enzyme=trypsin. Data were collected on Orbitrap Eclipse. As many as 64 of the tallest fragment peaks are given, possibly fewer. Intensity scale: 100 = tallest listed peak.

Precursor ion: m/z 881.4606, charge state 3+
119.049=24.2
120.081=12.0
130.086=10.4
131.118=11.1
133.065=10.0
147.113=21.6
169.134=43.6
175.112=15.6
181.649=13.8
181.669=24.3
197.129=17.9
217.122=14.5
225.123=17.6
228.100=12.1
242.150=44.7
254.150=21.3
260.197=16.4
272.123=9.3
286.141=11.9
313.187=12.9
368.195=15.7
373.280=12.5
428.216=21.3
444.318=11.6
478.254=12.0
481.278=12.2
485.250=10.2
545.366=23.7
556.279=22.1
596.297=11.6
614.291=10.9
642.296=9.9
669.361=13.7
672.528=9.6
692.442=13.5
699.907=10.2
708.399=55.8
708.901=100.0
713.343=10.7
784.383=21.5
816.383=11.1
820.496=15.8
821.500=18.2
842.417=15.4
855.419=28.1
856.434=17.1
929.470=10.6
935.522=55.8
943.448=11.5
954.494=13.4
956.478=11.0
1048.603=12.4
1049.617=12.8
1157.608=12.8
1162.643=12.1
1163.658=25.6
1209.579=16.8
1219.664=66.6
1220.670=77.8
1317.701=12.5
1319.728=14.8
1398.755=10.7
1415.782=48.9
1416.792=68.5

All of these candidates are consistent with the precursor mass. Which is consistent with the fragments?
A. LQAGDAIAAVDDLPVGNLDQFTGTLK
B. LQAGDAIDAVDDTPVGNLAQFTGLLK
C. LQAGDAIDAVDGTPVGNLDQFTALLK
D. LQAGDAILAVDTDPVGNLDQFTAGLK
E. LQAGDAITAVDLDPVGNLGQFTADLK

Option C. b and y ions matched in the spectrum: 6 for A, 10 for B, 20 for C, 6 for D and 6 for E.

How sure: high
Peak labels: 120.081 -> immonium F, 130.086 -> y(1)-17, 147.113 -> y(1), 169.134 -> PV-28 internal, 197.129 -> PV internal, 225.123 -> b(2)-17, 242.150 -> b(2), 254.150 -> PVG internal, 260.197 -> y(2), 272.123 -> VDG internal, 286.141 -> DAV internal, 313.187 -> b(3), 368.195 -> PVGN internal, 373.280 -> y(3), 444.318 -> y(4), 481.278 -> PVGNL internal, 545.366 -> y(5), 556.279 -> b(6), 669.361 -> b(7), 692.442 -> y(6), 708.399 -> y(13)^2, 784.383 -> b(8), 820.496 -> y(7), 855.419 -> b(9), 935.522 -> y(8), 954.494 -> b(10), 1048.603 -> y(9), 1162.643 -> y(10), 1209.579 -> b(13)-18, 1219.664 -> y(11), 1220.670 -> y(11) iso1, 1398.755 -> y(13)-17, 1415.782 -> y(13), 1416.792 -> y(13) iso1